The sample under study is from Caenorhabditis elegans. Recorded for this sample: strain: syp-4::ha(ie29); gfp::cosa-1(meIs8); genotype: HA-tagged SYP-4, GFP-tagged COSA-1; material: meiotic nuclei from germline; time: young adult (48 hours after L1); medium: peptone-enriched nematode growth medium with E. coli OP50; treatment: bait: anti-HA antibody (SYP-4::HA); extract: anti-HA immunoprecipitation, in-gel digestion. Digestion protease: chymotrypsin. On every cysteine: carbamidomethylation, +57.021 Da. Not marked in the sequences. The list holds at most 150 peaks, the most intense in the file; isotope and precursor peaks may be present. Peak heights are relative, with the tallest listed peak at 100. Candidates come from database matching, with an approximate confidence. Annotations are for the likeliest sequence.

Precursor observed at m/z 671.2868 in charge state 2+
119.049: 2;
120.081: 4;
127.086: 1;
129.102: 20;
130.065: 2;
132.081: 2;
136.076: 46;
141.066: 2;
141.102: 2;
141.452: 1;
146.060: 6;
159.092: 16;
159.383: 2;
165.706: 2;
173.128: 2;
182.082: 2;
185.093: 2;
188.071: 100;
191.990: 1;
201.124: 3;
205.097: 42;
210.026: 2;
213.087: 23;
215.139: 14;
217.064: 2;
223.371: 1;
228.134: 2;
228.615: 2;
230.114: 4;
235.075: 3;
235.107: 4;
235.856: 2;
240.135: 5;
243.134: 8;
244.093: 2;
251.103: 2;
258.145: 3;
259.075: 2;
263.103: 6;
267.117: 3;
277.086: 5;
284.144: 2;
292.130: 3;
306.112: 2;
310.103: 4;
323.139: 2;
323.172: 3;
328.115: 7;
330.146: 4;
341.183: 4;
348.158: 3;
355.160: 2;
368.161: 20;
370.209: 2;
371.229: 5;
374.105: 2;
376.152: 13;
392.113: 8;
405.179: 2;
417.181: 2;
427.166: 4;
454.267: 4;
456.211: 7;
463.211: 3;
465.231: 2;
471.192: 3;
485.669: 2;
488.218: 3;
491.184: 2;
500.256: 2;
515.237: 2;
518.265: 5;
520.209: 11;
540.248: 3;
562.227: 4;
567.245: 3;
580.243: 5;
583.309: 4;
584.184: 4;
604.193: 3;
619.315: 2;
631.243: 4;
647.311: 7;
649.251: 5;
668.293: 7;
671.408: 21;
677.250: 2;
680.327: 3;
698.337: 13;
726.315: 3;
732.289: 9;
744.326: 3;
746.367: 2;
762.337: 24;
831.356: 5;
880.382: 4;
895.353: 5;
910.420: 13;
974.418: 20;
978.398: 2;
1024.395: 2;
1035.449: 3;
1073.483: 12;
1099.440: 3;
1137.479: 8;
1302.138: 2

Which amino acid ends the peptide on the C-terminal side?
Tryptophan, written W.

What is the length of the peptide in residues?
Its length is 10 residues.

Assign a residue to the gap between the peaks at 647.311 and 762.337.
Here the gap is 115.026, a match for aspartate (D) with its residue mass of 115.027.

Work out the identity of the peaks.
136.076 Imm-Y, 159.092 Imm-W, 205.097 y1, 215.139 a2, 243.134 b2, 328.115 int. DPD, 368.161 y2, 371.229 b3, 374.105 int. M[+15.9949]ED-H2O, 376.152 int. PDY, 392.113 int. M[+15.9949]ED, 405.179 int. EKM[+15.9949], 454.267 b4-CH4SO, 500.256 b4-H2O, 518.265 b4, 520.209 int. KM[+15.9949]ED, 562.227 y4-H2O, 580.243 y4, 583.309 b5-CH4SO, 619.315 a5, 647.311 b5, 677.250 y5-H2O, 698.337 b6-CH4SO, 744.326 b6-H2O, 762.337 b6, 910.420 b8-CH4SO, 974.418 b8, 1035.449 y8-CH4SO, 1073.483 b9-CH4SO, 1099.440 y8, 1137.479 b9

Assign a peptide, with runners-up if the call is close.
LEKM[+15.9949]EDPDYW [very high]

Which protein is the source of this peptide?
Ribosome biogenesis protein BOP1 homolog (Y48B6A.1, Q9U2A9), residues 99 to 108.

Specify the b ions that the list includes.
b2, b3, b4, b5, b6, b8 and b9.

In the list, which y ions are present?
y1, y2, y4 and y8.